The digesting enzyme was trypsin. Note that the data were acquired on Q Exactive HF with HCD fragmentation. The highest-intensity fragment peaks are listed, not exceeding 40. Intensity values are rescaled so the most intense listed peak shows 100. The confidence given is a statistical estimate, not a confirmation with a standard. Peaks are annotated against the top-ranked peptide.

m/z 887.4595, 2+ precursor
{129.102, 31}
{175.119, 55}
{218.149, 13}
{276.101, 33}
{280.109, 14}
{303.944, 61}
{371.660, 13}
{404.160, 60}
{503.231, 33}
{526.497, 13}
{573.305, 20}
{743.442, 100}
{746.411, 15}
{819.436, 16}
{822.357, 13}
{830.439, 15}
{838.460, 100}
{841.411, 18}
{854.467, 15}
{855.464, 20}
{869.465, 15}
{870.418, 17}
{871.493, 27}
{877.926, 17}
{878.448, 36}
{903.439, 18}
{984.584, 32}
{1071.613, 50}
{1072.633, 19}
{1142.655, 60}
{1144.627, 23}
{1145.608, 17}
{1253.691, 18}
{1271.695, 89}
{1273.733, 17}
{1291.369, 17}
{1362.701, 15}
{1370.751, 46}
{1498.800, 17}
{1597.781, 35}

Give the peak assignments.
743.44: y6, 871.49: y7 +Q, 984.58: y8 +L, 1071.61: y9 +S, 1142.66: y10 +A, 1271.70: y11 +E, 1370.75: y12 +V, 1498.80: y13 +Q, 276.10: b2 +M(ox)Q, 404.16: b3 +Q, 503.23: b4 +V, 129.10: y1-18, 854.47: y7-17, 1253.69: y11-18, 855.46: parent-64(2+), 878.45: parent-18(2+)

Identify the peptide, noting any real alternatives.
1) M(ox)QQVEASLQPETLRK (secure)

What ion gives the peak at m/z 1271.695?
mz=1271.695; ion=y11; description=the last 11 residues (EASLQPETLRK), charge 1+

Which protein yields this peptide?
Serine protease inhibitor A3C (Serpina3c, P29621), residues 282 to 296; it is shared, with other genes numbering 5.

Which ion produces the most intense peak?
Ion y6 is the peak at m/z 743.442: the last 6 residues (PETLRK), charge 1+.

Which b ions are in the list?
b2, b3 and b4.